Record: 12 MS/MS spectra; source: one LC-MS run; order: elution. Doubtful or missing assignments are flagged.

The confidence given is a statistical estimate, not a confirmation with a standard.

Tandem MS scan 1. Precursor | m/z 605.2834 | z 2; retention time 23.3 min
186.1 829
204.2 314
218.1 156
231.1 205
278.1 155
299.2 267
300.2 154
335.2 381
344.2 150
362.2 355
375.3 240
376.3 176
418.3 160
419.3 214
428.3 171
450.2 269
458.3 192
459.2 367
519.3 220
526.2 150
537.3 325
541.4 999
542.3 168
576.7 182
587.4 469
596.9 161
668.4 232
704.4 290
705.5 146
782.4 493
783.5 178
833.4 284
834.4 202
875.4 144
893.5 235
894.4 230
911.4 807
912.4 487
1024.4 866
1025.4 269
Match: GKIENMSN(+0.98)GMK (0.99)
Bond coverage: 8 of 10
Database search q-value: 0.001
Fragment annotation:
186.1 829 b2
204.2 314 ?
218.1 156 ?
231.1 205 ?
278.1 155 y2
299.2 267 b3
300.2 154 ?
335.2 381 y3
344.2 150 ?
362.2 355 ?
375.3 240 ?
376.3 176 ?
418.3 160 ?
419.3 214 ?
428.3 171 b4
450.2 269 y4
458.3 192 ?
459.2 367 ?
519.3 220 y5-H2O
526.2 150 ?
537.3 325 y5
541.4 999 ?
542.3 168 ?
576.7 182 ?
587.4 469 ?
596.9 161 ?
668.4 232 y6
704.4 290 ?
705.5 146 ?
782.4 493 y7
783.5 178 y7 M+1
833.4 284 ?
834.4 202 ?
875.4 144 b8
893.5 235 ?
894.4 230 ?
911.4 807 y8
912.4 487 y8 M+1
1024.4 866 y9
1025.4 269 y9 M+1

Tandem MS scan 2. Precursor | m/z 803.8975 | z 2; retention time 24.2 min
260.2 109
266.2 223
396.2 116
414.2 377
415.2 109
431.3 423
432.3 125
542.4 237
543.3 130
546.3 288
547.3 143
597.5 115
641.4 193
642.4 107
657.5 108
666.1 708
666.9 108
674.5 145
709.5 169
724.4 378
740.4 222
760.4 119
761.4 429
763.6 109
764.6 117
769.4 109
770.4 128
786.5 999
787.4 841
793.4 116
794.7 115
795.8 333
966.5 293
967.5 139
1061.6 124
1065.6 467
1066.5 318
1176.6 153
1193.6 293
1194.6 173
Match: FEHKVEQYN(+0.98)GNLK (0.90); else FEHKVEQYNGN(+0.98)LK (0.10)
The site of the modification is ambiguous.
Bond coverage: 9 of 12
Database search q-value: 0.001
Fragment annotation (top candidate):
260.2 109 y2
266.2 223 ?
396.2 116 b3-H2O
414.2 377 b3
415.2 109 b3 M+1
431.3 423 y4
432.3 125 y4 M+1
542.4 237 b4
543.3 130 ?
546.3 288 y5
547.3 143 ?
597.5 115 y10++
641.4 193 b5
642.4 107 b5 M+1
657.5 108 ?
666.1 708 y11++
666.9 108 ?
674.5 145 b11++
709.5 169 y6
724.4 378 ?
740.4 222 ?
760.4 119 ?
761.4 429 ?
763.6 109 ?
764.6 117 ?
769.4 109 ?
770.4 128 b6
786.5 999 ?
787.4 841 ?
793.4 116 ?
794.7 115 precursor-H2O++
795.8 333 precursor-NH3++
966.5 293 y8
967.5 139 y8 M+1
1061.6 124 b8
1065.6 467 y9
1066.5 318 y9 M+1
1176.6 153 b9
1193.6 293 y10
1194.6 173 y10 M+1

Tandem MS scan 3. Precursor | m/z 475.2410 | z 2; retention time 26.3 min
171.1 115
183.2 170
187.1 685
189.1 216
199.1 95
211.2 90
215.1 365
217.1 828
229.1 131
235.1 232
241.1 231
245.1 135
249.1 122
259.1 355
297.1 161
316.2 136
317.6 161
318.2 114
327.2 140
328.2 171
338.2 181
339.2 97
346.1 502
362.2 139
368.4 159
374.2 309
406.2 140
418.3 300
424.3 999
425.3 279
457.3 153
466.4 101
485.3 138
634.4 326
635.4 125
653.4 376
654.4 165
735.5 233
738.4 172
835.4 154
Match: DVTPIPHNG (0.95)
Bond coverage: 4 of 8
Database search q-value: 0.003
Fragment annotation:
171.1 115 ?
183.2 170 ?
187.1 685 a2
189.1 216 ?
199.1 95 ?
211.2 90 ?
215.1 365 b2
217.1 828 ?
229.1 131 ?
235.1 232 ?
241.1 231 ?
245.1 135 ?
249.1 122 ?
259.1 355 ?
297.1 161 ?
316.2 136 b3
317.6 161 ?
318.2 114 ?
327.2 140 y3
328.2 171 ?
338.2 181 ?
339.2 97 ?
346.1 502 ?
362.2 139 ?
368.4 159 y7++
374.2 309 ?
406.2 140 ?
418.3 300 ?
424.3 999 y4
425.3 279 y4 M+1
457.3 153 ?
466.4 101 precursor-H2O++
485.3 138 ?
634.4 326 y6
635.4 125 y6 M+1
653.4 376 ?
654.4 165 ?
735.5 233 y7
738.4 172 ?
835.4 154 ?

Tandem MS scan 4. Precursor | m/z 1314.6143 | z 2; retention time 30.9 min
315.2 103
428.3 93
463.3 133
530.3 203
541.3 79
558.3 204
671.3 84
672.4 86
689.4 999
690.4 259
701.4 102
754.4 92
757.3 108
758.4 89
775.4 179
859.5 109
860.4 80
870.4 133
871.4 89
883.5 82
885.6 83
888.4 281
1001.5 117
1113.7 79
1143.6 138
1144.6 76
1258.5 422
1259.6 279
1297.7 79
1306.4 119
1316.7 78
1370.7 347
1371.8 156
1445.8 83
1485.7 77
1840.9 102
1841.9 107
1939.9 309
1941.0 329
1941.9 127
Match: LGYSHPVEMEDPEGVEAVPETNTK (0.90)
Bond coverage: 10 of 23
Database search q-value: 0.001
Fragment annotation:
315.2 103 ?
428.3 93 ?
463.3 133 y4
530.3 203 a5
541.3 79 b5-NH3
558.3 204 b5
671.3 84 ?
672.4 86 y6-NH3
689.4 999 y6
690.4 259 y6 M+1
701.4 102 ?
754.4 92 b7
757.3 108 ?
758.4 89 ?
775.4 179 ?
859.5 109 y8
860.4 80 ?
870.4 133 ?
871.4 89 ?
883.5 82 b8
885.6 83 b16++
888.4 281 ?
1001.5 117 ?
1113.7 79 ?
1143.6 138 b10
1144.6 76 y11
1258.5 422 b11
1259.6 279 b11 M+1
1297.7 79 ?
1306.4 119 precursor-NH3++
1316.7 78 ?
1370.7 347 y13
1371.8 156 y13 M+1
1445.8 83 ?
1485.7 77 y14
1840.9 102 b17
1841.9 107 b17 M+1
1939.9 309 b18
1941.0 329 b18 M+1
1941.9 127 ?

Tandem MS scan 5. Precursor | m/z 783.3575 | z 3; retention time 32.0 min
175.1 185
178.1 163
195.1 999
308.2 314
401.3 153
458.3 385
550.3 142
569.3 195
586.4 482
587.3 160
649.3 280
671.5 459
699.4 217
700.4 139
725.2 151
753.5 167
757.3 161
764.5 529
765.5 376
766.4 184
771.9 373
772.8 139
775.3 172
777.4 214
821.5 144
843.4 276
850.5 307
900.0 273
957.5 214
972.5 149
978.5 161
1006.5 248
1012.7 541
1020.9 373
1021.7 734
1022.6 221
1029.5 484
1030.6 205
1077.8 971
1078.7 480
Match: GHIQNVGDYPTDGSWIQGPER + a sodium ion in place of a proton (+21.982 Da) (site open) (0.90)
Fragment annotation:
175.1 185 y1
178.1 163 ?
195.1 999 b2
308.2 314 b3
401.3 153 y3
458.3 385 y4
550.3 142 b5
569.3 195 y5-NH3
586.4 482 y5
587.3 160 y5 M+1
649.3 280 b6
671.5 459 ?
699.4 217 y6
700.4 139 ?
725.2 151 ?
753.5 167 y13++
757.3 161 ?
764.5 529 y20+++
765.5 376 ?
766.4 184 ?
771.9 373 ?
772.8 139 ?
775.3 172 ?
777.4 214 precursor-H2O+++
821.5 144 ?
843.4 276 b8
850.5 307 y15++
900.0 273 y16++
957.5 214 ?
972.5 149 y8
978.5 161 ?
1006.5 248 b9
1012.7 541 ?
1020.9 373 y18++
1021.7 734 ?
1022.6 221 ?
1029.5 484 y9
1030.6 205 y9 M+1
1077.8 971 y19++
1078.7 480 ?

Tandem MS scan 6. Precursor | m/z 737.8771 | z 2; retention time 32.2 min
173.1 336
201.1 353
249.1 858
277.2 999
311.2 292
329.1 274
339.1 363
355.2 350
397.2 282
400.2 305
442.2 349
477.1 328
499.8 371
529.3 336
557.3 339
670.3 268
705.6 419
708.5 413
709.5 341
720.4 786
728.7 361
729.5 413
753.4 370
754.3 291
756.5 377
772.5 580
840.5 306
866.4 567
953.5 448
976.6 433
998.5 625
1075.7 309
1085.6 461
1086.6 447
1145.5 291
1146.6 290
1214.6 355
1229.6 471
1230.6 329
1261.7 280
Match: YLLSPEKDPDALN (0.99)
Bond coverage: 6 of 12
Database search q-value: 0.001
Fragment annotation:
173.1 336 ?
201.1 353 ?
249.1 858 a2
277.2 999 b2
311.2 292 ?
329.1 274 ?
339.1 363 ?
355.2 350 ?
397.2 282 ?
400.2 305 ?
442.2 349 ?
477.1 328 ?
499.8 371 y9++
529.3 336 y5
557.3 339 ?
670.3 268 ?
705.6 419 ?
708.5 413 ?
709.5 341 ?
720.4 786 ?
728.7 361 precursor-H2O++
729.5 413 ?
753.4 370 ?
754.3 291 ?
756.5 377 ?
772.5 580 y7
840.5 306 ?
866.4 567 ?
953.5 448 ?
976.6 433 ?
998.5 625 y9
1075.7 309 ?
1085.6 461 y10
1086.6 447 ?
1145.5 291 ?
1146.6 290 ?
1214.6 355 ?
1229.6 471 b11
1230.6 329 b11 M+1
1261.7 280 ?

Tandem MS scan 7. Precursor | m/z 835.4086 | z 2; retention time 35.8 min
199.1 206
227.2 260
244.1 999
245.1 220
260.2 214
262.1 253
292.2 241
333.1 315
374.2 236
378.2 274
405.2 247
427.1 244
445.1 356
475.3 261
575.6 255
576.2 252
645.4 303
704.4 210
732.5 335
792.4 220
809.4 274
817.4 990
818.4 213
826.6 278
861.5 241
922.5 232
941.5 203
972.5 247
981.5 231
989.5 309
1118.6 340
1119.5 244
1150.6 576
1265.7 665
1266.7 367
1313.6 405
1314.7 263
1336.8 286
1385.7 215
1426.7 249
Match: ANHGGEENILDYIPK (0.25); else YDSANEQLQTYLPK (0.05)
The fragments do not clearly separate these candidates.
Fragment annotation (top candidate):
199.1 206 ?
227.2 260 y2-NH3
244.1 999 y2
245.1 220 ?
260.2 214 ?
262.1 253 ?
292.2 241 ?
333.1 315 ?
374.2 236 ?
378.2 274 ?
405.2 247 b8++
427.1 244 ?
445.1 356 ?
475.3 261 ?
575.6 255 ?
576.2 252 ?
645.4 303 ?
704.4 210 ?
732.5 335 ?
792.4 220 b8-NH3
809.4 274 b8
817.4 990 ?
818.4 213 ?
826.6 278 precursor-H2O++
861.5 241 y7
922.5 232 b9
941.5 203 ?
972.5 247 ?
981.5 231 ?
989.5 309 ?
1118.6 340 ?
1119.5 244 ?
1150.6 576 b11
1265.7 665 ?
1266.7 367 ?
1313.6 405 b12
1314.7 263 b12 M+1
1336.8 286 ?
1385.7 215 ?
1426.7 249 b13

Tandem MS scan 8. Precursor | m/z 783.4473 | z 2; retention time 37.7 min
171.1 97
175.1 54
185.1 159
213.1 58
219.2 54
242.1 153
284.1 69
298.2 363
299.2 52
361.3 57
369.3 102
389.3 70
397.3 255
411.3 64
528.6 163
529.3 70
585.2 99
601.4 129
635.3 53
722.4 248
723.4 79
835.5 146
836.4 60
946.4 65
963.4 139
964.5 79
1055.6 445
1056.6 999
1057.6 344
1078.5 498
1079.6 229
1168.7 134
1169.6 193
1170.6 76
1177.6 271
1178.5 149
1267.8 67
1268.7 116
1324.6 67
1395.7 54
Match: ALIVLPENN(+0.98)EAIIR (0.70); else ALIVLPEN(+0.98)NEAIIR (0.15)
The site of the modification is ambiguous.
Fragment annotation (top candidate):
171.1 97 ?
175.1 54 y1
185.1 159 b2
213.1 58 ?
219.2 54 ?
242.1 153 ?
284.1 69 ?
298.2 363 b3
299.2 52 ?
361.3 57 ?
369.3 102 a4
389.3 70 ?
397.3 255 b4
411.3 64 ?
528.6 163 y9++
529.3 70 ?
585.2 99 y10++
601.4 129 y5
635.3 53 ?
722.4 248 ?
723.4 79 ?
835.5 146 ?
836.4 60 ?
946.4 65 ?
963.4 139 ?
964.5 79 ?
1055.6 445 ?
1056.6 999 y9
1057.6 344 y9 M+1
1078.5 498 ?
1079.6 229 ?
1168.7 134 ?
1169.6 193 y10
1170.6 76 y10 M+1
1177.6 271 ?
1178.5 149 ?
1267.8 67 ?
1268.7 116 y11
1324.6 67 ?
1395.7 54 ?

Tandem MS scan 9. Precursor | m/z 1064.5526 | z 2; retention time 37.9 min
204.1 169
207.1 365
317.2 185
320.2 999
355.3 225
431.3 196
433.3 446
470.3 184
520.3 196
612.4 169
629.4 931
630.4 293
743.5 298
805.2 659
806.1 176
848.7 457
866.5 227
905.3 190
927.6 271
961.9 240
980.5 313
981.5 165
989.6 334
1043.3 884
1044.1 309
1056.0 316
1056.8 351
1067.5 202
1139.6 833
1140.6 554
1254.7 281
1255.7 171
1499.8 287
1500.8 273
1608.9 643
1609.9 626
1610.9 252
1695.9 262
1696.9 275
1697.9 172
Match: (+43.01)-YLLSPEKDPDALNPTNLGK (0.90)
Bond coverage: 12 of 18
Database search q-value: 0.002
Fragment annotation:
204.1 169 y2
207.1 365 b1
317.2 185 y3
320.2 999 b2
355.3 225 ?
431.3 196 y4
433.3 446 b3
470.3 184 ?
520.3 196 b4
612.4 169 y6-NH3
629.4 931 y6
630.4 293 y6 M+1
743.5 298 y7
805.2 659 y15++
806.1 176 ?
848.7 457 y16++
866.5 227 ?
905.3 190 y17++
927.6 271 y9
961.9 240 y18++
980.5 313 ?
981.5 165 ?
989.6 334 b8
1043.3 884 ?
1044.1 309 ?
1056.0 316 precursor-H2O++
1056.8 351 ?
1067.5 202 ?
1139.6 833 y11
1140.6 554 y11 M+1
1254.7 281 y12
1255.7 171 ?
1499.8 287 b13
1500.8 273 b13 M+1
1608.9 643 y15
1609.9 626 y15 M+1
1610.9 252 ?
1695.9 262 y16
1696.9 275 y16 M+1
1697.9 172 ?

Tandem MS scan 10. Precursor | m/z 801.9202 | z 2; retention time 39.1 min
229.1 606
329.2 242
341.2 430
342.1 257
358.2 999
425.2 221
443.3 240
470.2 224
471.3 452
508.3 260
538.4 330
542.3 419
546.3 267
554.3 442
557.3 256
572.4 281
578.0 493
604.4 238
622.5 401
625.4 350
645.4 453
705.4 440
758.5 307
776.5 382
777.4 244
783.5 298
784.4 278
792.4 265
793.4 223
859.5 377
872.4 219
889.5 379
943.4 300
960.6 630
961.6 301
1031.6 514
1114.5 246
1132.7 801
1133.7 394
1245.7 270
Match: (+43.01)-NAELTATTIVNDAVK (0.85)
Bond coverage: 9 of 14
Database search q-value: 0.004
Fragment annotation:
229.1 606 b2
329.2 242 ?
341.2 430 b3-NH3
342.1 257 ?
358.2 999 b3
425.2 221 ?
443.3 240 a4
470.2 224 ?
471.3 452 b4
508.3 260 ?
538.4 330 ?
542.3 419 ?
546.3 267 y5
554.3 442 b5-H2O
557.3 256 ?
572.4 281 b5
578.0 493 ?
604.4 238 ?
622.5 401 ?
625.4 350 b6-H2O
645.4 453 y6
705.4 440 ?
758.5 307 y7
776.5 382 ?
777.4 244 ?
783.5 298 ?
784.4 278 ?
792.4 265 ?
793.4 223 ?
859.5 377 y8
872.4 219 ?
889.5 379 ?
943.4 300 ?
960.6 630 y9
961.6 301 y9 M+1
1031.6 514 y10
1114.5 246 ?
1132.7 801 y11
1133.7 394 y11 M+1
1245.7 270 y12

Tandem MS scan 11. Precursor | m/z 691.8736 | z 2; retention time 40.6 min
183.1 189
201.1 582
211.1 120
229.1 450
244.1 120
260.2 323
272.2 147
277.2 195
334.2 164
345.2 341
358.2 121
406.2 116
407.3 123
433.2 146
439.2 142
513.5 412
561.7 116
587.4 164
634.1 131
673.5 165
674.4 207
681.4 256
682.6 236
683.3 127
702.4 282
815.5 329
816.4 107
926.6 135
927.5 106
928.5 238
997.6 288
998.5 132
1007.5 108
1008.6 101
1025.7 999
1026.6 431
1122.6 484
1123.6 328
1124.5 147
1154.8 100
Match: N(+0.98)LEPLLDLEPTK (0.98)
Bond coverage: 7 of 11
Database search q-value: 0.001
Fragment annotation:
183.1 189 ?
201.1 582 a2
211.1 120 b2-H2O
229.1 450 b2
244.1 120 ?
260.2 323 ?
272.2 147 ?
277.2 195 ?
334.2 164 ?
345.2 341 y3
358.2 121 b3
406.2 116 ?
407.3 123 ?
433.2 146 ?
439.2 142 ?
513.5 412 y9++
561.7 116 ?
587.4 164 y5
634.1 131 ?
673.5 165 ?
674.4 207 ?
681.4 256 b6
682.6 236 ?
683.3 127 ?
702.4 282 y6
815.5 329 y7
816.4 107 y7 M+1
926.6 135 ?
927.5 106 ?
928.5 238 y8
997.6 288 ?
998.5 132 ?
1007.5 108 y9-H2O
1008.6 101 ?
1025.7 999 y9
1026.6 431 y9 M+1
1122.6 484 ?
1123.6 328 ?
1124.5 147 ?
1154.8 100 y10

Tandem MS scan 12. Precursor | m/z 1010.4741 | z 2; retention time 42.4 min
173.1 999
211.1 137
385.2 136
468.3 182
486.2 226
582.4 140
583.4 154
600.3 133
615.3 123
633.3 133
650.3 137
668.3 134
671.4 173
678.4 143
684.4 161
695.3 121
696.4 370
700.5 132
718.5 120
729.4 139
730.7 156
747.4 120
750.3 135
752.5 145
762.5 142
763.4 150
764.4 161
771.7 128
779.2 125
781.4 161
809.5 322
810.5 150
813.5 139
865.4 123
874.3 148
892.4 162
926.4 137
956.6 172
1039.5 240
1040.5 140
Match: ELLDEYEFPGDDTPIIPG (0.90)
Bond coverage: 5 of 17
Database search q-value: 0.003
Fragment annotation:
173.1 999 y2
211.1 137 ?
385.2 136 ?
468.3 182 ?
486.2 226 ?
582.4 140 b5-H2O
583.4 154 ?
600.3 133 b5
615.3 123 ?
633.3 133 ?
650.3 137 ?
668.3 134 ?
671.4 173 ?
678.4 143 ?
684.4 161 ?
695.3 121 ?
696.4 370 ?
700.5 132 ?
718.5 120 ?
729.4 139 ?
730.7 156 ?
747.4 120 ?
750.3 135 ?
752.5 145 ?
762.5 142 ?
763.4 150 b6
764.4 161 ?
771.7 128 ?
779.2 125 ?
781.4 161 ?
809.5 322 y8-H2O
810.5 150 y8-H2O M+1
813.5 139 ?
865.4 123 ?
874.3 148 b7-H2O
892.4 162 b7
926.4 137 ?
956.6 172 ?
1039.5 240 b8
1040.5 140 b8 M+1

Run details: Conditions of this sample: organism: enrichment culture (Acetobacterium wieringae and Comamonas sp.); material: cells; medium: H2/bicarbonate minimal medium; treatment: no isoprene; time: 10 days. The digesting enzyme was trypsin. MS/MS on Orbitrap Fusion Lumos, fragmentation by HCD. Fragment m/z values are accurate only to about 0.5.